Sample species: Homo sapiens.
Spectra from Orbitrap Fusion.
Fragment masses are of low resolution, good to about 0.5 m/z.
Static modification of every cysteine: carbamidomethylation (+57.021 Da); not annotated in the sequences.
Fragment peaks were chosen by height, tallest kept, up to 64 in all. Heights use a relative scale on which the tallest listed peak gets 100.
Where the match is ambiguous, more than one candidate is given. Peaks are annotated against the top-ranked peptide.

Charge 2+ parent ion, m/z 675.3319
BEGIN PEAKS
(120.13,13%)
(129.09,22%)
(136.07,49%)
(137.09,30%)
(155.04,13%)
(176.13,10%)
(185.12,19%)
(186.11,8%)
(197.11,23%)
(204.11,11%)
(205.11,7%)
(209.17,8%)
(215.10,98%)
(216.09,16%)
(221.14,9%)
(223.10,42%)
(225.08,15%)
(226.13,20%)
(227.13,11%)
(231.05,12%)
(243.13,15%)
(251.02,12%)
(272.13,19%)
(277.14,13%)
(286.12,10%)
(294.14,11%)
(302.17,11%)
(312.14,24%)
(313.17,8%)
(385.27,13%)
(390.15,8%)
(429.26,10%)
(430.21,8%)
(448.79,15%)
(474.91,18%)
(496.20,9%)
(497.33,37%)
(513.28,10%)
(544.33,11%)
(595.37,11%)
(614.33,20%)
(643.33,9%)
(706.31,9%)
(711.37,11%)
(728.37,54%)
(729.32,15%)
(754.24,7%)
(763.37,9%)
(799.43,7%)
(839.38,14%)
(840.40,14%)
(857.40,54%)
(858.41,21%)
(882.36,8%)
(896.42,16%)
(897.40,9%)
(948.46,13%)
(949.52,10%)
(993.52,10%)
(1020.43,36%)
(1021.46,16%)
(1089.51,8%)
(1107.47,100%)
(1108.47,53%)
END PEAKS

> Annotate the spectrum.
136.07 Imm-Y, 185.12 y1, 215.10 a2, 225.08 b2-H2O, 243.13 b2, 272.13 y2, 302.17 a3, 312.14 b3-H2O, 385.27 y3, 429.26 y7 2+, 496.20 y4-NH3, 513.28 y4, 614.33 y5, 711.37 y6-NH3, 728.37 y6, 729.32 y6 13C, 839.38 y7-H2O, 857.40 y7, 858.41 y7 13C, 948.46 b8-NH3, 1020.43 y8, 1021.46 y8 13C, 1089.51 y9-H2O, 1107.47 y9, 1108.47 y9 13C

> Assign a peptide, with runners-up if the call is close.
EISYENTQISR[+10.0083]
ID confidence: almost certain, 99%
Other contenders: none

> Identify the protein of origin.
UDP-glucose:glycoprotein glucosyltransferase 1 (UGGT1, Q9NYU2), residues 802 to 812.

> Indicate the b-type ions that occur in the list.
b2.